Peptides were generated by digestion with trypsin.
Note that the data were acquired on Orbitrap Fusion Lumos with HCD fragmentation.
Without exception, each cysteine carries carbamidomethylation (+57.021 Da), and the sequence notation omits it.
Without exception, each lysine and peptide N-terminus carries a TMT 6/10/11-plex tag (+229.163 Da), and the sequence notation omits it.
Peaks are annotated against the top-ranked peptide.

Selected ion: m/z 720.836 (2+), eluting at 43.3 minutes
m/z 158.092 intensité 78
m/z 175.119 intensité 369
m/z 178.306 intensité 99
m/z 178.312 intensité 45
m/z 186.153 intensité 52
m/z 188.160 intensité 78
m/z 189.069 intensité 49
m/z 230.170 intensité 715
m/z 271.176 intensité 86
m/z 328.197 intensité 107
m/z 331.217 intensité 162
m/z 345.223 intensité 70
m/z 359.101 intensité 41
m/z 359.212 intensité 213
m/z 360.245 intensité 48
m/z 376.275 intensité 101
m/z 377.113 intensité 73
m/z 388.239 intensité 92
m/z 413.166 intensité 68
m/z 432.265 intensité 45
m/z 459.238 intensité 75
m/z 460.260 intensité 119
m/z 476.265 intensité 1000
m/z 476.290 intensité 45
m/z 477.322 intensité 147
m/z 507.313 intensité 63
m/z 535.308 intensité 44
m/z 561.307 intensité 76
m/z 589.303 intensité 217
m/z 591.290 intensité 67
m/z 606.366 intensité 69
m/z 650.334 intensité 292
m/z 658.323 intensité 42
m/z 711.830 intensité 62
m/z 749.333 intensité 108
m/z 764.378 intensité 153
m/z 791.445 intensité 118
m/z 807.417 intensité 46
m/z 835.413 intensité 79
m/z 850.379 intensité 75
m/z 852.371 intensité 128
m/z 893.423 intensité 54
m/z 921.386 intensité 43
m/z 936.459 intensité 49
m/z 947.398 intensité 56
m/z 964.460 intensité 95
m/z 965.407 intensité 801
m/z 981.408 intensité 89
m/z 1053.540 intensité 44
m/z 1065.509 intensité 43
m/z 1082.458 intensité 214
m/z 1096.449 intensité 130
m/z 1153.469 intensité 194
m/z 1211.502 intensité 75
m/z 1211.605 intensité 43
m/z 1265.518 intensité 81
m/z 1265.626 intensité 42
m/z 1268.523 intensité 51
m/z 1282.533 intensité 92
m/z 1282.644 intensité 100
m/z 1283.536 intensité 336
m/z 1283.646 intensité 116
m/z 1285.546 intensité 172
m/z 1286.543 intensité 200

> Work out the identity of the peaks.
175.119 [y1 +R], 345.223 [y3 +GL], 476.265 [y4 +M], 591.290 [y5 +D], 852.371 [y7 +CT], 981.408 [y8 +E], 1082.458 [y9 +T], 359.212 [b1 +E], 460.260 [b2 +T], 589.303 [b3 +E], 749.333 [b4 +C], 850.379 [b5 +T], 965.407 [b6 +D], 1096.449 [b7 +M], 1153.469 [b8 +G], 158.092 [y1-17], 271.176 [y2-17], 328.197 [y3-17], 459.238 [y4-17], 947.398 [b6-18], 331.217 [a1], 432.265 [a2], 561.307 [a3], 711.830 [precursor-18^2+], 189.069 [MG internal], 359.101 [CTD-18 internal], 377.113 [CTD internal], 230.170 [whole tag]

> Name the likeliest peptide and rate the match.
1) ETECTDMGLR (prob. 99%)